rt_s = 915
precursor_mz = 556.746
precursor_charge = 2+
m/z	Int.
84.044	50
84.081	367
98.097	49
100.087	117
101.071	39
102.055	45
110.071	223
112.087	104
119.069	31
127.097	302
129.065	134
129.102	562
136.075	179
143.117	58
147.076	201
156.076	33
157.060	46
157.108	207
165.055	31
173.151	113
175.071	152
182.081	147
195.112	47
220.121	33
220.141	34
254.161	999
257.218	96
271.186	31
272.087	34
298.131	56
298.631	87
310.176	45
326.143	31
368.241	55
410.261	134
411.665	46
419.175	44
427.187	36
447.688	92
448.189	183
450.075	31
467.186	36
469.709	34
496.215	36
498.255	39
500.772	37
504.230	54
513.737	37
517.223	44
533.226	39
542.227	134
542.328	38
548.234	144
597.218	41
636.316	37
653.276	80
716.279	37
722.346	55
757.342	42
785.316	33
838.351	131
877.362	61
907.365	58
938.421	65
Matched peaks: {"immonium K-17": 84.081, "immonium H": 110.071, "a2": 147.076, "immonium Y": 136.075, "b2": 175.071, "y1": 182.081, "precursor-17^2+": 548.234, "y8": 938.421, "y6": 722.346, "y9-18^2+": 504.230, "b2-18": 157.060, "y2": 310.176, "b6-18": 597.218, "y4": 498.255, "b7": 716.279, "b3-18": 272.087, "y8^2+": 469.709, "int TSH": 326.143}
Candidate: SSDTSHTSKY
Probability: 0.99
Modifications: none
Theoretical neutral mass: 1111.4782 Da
Intensity explained: 29%
Organism: Homo sapiens
Order not shown by the fragments: D3-T4, S5-H6

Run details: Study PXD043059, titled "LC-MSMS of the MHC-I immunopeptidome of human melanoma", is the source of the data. Source species: Homo sapiens. No protease digestion was performed before the peptides were measured. Run on orbitrap.